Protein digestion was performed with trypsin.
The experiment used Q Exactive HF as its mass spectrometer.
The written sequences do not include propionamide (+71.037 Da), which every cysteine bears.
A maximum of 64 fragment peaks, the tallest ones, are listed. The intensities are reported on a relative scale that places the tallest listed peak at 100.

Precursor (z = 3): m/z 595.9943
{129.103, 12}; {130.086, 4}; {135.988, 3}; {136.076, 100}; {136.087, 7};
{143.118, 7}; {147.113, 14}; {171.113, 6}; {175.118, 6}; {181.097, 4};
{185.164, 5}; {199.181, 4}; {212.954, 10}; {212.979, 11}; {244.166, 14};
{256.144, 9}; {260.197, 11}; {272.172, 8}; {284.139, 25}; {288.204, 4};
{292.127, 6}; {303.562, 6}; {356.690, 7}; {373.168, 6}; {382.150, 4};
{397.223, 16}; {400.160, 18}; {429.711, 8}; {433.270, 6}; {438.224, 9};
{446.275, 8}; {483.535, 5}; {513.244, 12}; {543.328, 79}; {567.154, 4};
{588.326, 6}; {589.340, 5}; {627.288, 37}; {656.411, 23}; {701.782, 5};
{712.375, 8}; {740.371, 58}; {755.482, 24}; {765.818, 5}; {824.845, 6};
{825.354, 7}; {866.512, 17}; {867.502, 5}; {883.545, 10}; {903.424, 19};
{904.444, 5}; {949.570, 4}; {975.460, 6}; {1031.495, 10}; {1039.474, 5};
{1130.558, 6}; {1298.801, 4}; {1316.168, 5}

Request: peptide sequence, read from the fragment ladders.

Neutral precursor mass: 1784.961 Da, from m/z 595.9943 at charge 3+.

Beginning at water plus a proton (19.018), read the y ions from the C-terminus:
y1 147.113: +128.095 = K
y2 260.197: +113.084 = L/I
y3 446.275: +186.078 = W
y4 543.328: +97.053 = P
y5 656.411: +113.083 = L/I
y6 755.482: +99.071 = V
y7 883.545: +128.063 = Q
Subtracting the last y ion from MH+: 902.42 = an unread stretch

Reading the b ions from the N-terminus, with a proton (1.007) as the start:
b? 400.160: +399.153 = an unread stretch
b? 513.244: +113.084 = L/I
b? 627.288: +114.044 = N
b? 740.371: +113.083 = L/I
b? 903.424: +163.053 = Y
b? 1031.495: +128.071 = Q
b? 1130.558: +99.063 = V

Result: {399.153}LNLYQVLPWLK, incomplete where a mass is shown. L = Leu or Ile.

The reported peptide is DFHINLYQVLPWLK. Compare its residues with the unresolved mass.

399.153 Da is DFH, whose residues add up to 399.154.
Peptide mass: 1784.961 Da (calculated).

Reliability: 0.99
Labelled peaks: 147.113 -> y1 +K | 260.197 -> y2 +L | 446.275 -> y3 +W | 543.328 -> y4 +P | 272.172 -> y4(2+) | 656.411 -> y5 +L | 755.482 -> y6 +V | 883.545 -> y7 +Q | 400.160 -> b3 +DFH | 513.244 -> b4 +I | 627.288 -> b5 +N | 740.371 -> b6 +L | 903.424 -> b7 +Y | 1031.495 -> b8 +Q | 1130.558 -> b9 +V | 129.103 -> y1-18 | 130.086 -> y1-17 | 866.512 -> y7-17 | 382.150 -> b3-18 | 712.375 -> a6 | 256.144 -> PW-28 internal | 284.139 -> PW internal | 292.127 -> YQ internal | 397.223 -> LPW internal | 136.076 -> imm Y